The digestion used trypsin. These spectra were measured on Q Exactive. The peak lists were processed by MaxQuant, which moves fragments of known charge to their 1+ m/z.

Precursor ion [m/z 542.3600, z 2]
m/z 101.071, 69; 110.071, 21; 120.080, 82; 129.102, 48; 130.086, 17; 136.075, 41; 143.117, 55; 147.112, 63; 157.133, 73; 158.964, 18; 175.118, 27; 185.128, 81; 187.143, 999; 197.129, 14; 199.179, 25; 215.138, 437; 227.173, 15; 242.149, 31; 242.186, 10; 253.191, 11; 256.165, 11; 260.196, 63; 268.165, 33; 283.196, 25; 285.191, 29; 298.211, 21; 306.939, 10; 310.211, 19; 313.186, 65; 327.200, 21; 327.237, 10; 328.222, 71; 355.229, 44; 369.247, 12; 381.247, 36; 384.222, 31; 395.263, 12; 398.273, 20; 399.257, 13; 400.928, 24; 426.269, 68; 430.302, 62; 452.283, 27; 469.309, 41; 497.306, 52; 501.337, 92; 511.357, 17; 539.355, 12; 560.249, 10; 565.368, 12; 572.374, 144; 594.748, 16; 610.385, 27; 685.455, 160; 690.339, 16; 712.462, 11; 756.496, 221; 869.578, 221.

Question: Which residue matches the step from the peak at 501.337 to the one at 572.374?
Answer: The match is alanine (A): gap 71.037, residue mass 71.037.

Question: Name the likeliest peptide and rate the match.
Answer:
1) TLLALAAGLLK, probability 0.99

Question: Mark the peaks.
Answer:
* 129.102 = y1-H2O
* 130.086 = y1-NH3
* 147.112 = y1
* 157.133 = int. LA-CO
* 185.128 = int. LA
* 187.143 = a2
* 197.129 = b2-H2O
* 199.179 = int. LL-CO
* 215.138 = b2
* 227.173 = int. LL
* 242.149 = int. AGL
* 242.186 = y2-H2O
* 256.165 = int. ALA
* 260.196 = y2
* 298.211 = int. LLA
* 310.211 = b3-H2O
* 313.186 = int. LAAG
* 327.200 = int. ALAA
* 328.222 = b3
* 369.247 = int. LALA
* 381.247 = b4-H2O
* 399.257 = b4
* 430.302 = y4
* 501.337 = y5
* 565.368 = b6-H2O
* 572.374 = y6
* 685.455 = y7
* 756.496 = y8
* 869.578 = y9